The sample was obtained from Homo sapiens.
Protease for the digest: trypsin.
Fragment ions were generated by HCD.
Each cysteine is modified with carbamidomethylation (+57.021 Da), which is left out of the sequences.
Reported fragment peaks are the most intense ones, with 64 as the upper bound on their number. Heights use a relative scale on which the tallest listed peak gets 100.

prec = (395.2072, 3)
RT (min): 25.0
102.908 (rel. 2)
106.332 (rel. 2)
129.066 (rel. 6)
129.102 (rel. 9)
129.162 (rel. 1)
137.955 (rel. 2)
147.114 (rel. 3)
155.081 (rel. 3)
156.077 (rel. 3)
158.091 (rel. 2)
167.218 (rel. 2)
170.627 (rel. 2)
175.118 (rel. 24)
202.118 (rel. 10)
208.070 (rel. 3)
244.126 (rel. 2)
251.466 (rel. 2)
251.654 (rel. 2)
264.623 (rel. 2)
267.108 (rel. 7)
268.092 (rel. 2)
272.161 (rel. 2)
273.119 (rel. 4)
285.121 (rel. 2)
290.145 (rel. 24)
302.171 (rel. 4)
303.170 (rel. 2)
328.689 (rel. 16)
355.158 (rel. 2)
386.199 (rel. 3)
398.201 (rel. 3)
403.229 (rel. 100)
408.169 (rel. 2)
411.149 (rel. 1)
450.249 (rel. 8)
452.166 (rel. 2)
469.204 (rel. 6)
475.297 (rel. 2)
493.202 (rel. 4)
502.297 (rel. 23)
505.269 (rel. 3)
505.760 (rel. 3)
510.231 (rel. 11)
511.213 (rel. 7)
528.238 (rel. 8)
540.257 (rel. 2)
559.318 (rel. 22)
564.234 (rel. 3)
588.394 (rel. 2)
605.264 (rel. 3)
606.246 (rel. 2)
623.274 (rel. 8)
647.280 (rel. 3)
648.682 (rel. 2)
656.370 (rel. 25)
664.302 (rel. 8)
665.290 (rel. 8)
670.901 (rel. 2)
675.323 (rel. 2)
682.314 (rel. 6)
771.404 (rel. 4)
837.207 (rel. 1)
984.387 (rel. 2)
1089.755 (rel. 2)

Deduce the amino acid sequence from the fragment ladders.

The precursor is at m/z 395.2072, its charge is 3+, and its neutral mass is 1182.600 Da.

y series, read from the C-terminus, beginning at water plus a proton (19.018):
y1 175.118: +156.100 = R
y2 290.145: +115.027 = D
y3 403.229: +113.084 = L/I
y4 502.297: +99.068 = V
y5 559.318: +57.021 = G
y6 656.370: +97.052 = P
y7 771.404: +115.034 = D
Between the last y ion and the whole peptide (MH+): 412.20 = a gap, not read here

Starting from a proton (1.007), the b series reads from the N-terminus:
b2 285.121: +284.114 = maybe F + H, or H + M(+15.99); order not shown
b4 528.238: +243.117 = maybe D + K, or G + W, or R + S; order not shown
b6 682.314: +154.076 = maybe G + P; order not shown

Across the two ladders, b 285.121 to the complement of y 771.404: 128.09 = K

Together the steps give [gap 284.114]KDPGVLDR, with each open stretch written as its mass. Leu and Ile weigh the same, so both are written L.

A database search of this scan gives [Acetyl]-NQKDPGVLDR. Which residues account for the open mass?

The gap of 284.114 is [Acetyl]-NQ, calculated 284.112.
Whole peptide: calculated 1182.599 Da, measured 1182.600.

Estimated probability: 99%
Ion assignments: 175.118 is y1+ | 290.145 is y2+ | 403.229 is y3+ | 202.118 is y3++ | 502.297 is y4+ | 251.654 is y4++ | 559.318 is y5+ | 656.370 is y6+ | 328.689 is y6++ | 771.404 is y7+ | 386.199 is y7++ | 450.249 is y8++ | 285.121 is b2+ | 528.238 is b4+ | 264.623 is b4++ | 682.314 is b6+ | 158.091 is y1-NH3+ | 273.119 is y2-NH3+ | 505.269 is y9-H2O++ | 267.108 is b2-H2O+ | 268.092 is b2-NH3+ | 510.231 is b4-H2O+ | 511.213 is b4-NH3+ | 664.302 is b6-H2O+ | 665.290 is b6-NH3+ | 129.066 is a1+ | 155.081 is internal PG | 244.126 is internal KD | 398.201 is internal KDPG